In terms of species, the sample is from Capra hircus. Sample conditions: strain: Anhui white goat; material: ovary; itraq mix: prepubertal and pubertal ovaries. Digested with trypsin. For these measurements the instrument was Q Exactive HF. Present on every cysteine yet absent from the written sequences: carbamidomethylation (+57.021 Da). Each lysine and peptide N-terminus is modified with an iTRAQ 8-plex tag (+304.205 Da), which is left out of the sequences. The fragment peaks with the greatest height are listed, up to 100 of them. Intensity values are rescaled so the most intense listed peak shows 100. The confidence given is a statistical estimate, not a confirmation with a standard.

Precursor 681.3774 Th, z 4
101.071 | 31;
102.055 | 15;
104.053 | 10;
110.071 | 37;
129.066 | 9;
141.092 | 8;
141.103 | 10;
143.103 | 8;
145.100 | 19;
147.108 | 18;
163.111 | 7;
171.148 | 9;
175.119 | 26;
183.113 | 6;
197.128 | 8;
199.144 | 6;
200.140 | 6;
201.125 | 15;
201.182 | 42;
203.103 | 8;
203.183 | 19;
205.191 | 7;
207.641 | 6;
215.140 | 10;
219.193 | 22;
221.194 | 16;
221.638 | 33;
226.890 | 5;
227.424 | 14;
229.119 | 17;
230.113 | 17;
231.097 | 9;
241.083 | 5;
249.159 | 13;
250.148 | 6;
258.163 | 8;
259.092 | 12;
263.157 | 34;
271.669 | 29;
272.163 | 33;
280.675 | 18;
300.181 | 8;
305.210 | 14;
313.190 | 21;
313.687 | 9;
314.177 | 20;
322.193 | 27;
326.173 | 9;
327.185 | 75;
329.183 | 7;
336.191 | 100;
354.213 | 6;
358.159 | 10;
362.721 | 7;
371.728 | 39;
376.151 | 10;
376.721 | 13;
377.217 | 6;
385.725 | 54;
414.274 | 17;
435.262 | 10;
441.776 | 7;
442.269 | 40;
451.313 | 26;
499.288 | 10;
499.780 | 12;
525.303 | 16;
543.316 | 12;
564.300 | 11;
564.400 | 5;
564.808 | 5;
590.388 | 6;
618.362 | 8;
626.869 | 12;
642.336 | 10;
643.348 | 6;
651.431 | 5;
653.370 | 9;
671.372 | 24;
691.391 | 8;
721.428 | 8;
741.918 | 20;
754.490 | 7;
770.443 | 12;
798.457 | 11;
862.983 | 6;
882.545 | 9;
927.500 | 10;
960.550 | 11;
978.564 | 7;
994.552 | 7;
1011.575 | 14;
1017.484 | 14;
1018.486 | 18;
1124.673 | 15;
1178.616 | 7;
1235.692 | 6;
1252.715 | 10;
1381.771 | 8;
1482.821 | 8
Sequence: HTQVVEELTEQLEQFKR
Estimated confidence: very strong
Theoretical neutral mass: 2721.4911 Da; Mass error: -3.9 ppm; Intensity explained: 61%; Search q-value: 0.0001
Interpreted peaks:
101.071  Imm-Q
102.055  Imm-E
110.071  Imm-H
171.148  internal VV-CO
175.119  y_1
197.128  internal LT-H2O
199.144  internal VV
201.125  internal VE-CO
203.103  internal TE-CO
215.140  internal LT
221.638  b_1++
229.119  internal VE
230.113  internal TQ
231.097  internal TE
241.083  internal EE-H2O
259.092  internal EE
263.157  b_2-H2O++
272.163  b_2++
305.210  intact tag
327.185  b_3-H2O++
329.183  internal TQV
336.191  b_3++
358.159  internal VEE
376.721  b_4-H2O++
377.217  b_4-NH3++
385.725  b_4++
414.274  a_1
435.262  b_5++
441.776  y_4++
442.269  b_1
499.780  b_6++
525.303  b_2-H2O
543.316  b_2
564.300  b_7++
590.388  y_2-NH3
618.362  y_7-NH3++
626.869  y_7++
653.370  b_3-H2O
671.372  b_3
691.391  y_8++
741.918  y_9++
754.490  y_3
770.443  b_4
798.457  y_10++
862.983  y_11++
882.545  y_4
927.500  y_12++
994.552  y_5-NH3
1011.575  y_5
1124.673  y_6
1235.692  y_7-NH3
1252.715  y_7
1381.771  y_8
1482.821  y_9